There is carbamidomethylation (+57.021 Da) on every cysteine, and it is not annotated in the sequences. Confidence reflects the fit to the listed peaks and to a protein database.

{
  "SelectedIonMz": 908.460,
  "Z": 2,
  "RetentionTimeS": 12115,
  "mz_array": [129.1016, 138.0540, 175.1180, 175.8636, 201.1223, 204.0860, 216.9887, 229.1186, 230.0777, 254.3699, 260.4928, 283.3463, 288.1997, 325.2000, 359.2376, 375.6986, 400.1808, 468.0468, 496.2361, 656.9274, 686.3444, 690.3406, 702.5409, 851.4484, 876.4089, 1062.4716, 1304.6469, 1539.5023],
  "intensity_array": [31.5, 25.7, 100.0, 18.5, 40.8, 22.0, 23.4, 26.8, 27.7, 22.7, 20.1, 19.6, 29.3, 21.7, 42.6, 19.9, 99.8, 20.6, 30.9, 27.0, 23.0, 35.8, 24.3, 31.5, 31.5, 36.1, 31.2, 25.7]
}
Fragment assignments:
* 175.1180 = y1 +R
* 359.2376 = y3 +LA
* 690.3406 = y6 +SED
* 876.4089 = y8 +AD
* 1062.4716 = y10 +DA
* 230.0777 = b2 +DN
* 400.1808 = b4 +LG
* 496.2361 = b5-NH3
* 851.4484 = b8-H2O
* 201.1223 = internal DL-CO
* 229.1186 = internal DL
Likeliest peptide: DNLGIIKDAADSEDLAR (prob. 90%)
PTMs: none | Formula: C75H126N22O30 | Calculated mass: 1814.9010 Da | Share of listed intensity explained: 55% | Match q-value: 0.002 | Protein match: Probable glycerol kinase (TRIADDRAFT_20207, B3RIG4) | Location: 331-347 | Neutral mass: 1814.905 Da | Stretches of unproven order: D1-N2, L3-G4, I5-K7, D8-A9, A10-D11, S12-D14, L15-A16

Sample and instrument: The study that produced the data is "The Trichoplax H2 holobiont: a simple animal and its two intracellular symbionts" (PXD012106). In terms of species, the sample is from Trichoplax sp. H2. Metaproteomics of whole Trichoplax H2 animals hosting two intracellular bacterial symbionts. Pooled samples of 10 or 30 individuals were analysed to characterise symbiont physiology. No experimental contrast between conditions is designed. The proteins had been digested by trypsin. MS2 spectra: HCD, acquired on Q Exactive.